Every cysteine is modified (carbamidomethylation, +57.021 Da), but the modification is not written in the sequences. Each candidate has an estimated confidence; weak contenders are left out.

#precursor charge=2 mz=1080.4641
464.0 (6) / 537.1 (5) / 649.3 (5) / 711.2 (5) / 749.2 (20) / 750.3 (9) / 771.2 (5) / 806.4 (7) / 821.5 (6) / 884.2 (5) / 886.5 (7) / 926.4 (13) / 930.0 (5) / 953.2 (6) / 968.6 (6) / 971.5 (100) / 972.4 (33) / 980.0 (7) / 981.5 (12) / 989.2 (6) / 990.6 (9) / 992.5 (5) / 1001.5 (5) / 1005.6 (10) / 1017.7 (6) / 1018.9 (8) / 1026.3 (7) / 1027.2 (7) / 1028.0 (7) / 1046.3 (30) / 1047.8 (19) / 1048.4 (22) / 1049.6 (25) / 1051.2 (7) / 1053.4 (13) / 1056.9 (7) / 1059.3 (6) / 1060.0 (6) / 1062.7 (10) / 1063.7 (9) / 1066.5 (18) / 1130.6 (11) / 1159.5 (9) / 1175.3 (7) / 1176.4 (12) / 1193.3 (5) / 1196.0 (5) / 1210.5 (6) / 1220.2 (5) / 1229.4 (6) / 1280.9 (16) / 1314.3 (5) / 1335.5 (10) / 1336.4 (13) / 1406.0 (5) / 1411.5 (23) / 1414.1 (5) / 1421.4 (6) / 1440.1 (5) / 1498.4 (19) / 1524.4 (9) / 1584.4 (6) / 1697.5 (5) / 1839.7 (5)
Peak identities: 464.0 y3+ +CER | 749.2 y6+ +TAL | 1046.3 y9+ +PTV | 1175.3 y10+ +E | 1335.5 y11+ +C | 1498.4 y12+ +Y | 971.5 y16++ | 1411.5 b12+ | 1193.3 b10-H2O+ | 750.3 y6+ iso1
Peptide matches:
1) AM[Oxidation]PSCVYCEPTVTALCER | 90%
Modifications: oxidation on M2; Elemental formula: C88H142N24O31S4; Residues the ladder does not order: A1-M2, P3-V6, P10-V12, T13-L15, C16-R18

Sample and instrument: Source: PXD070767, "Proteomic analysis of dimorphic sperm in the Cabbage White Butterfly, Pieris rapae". The sample comes from Pieris rapae rapae. Recorded for this sample: health: wild-caught adult male. Protease: trypsin. Instrument used: Orbitrap Fusion Lumos. Fragmentation used: CID. Fragment tolerance: 0.5 m/z.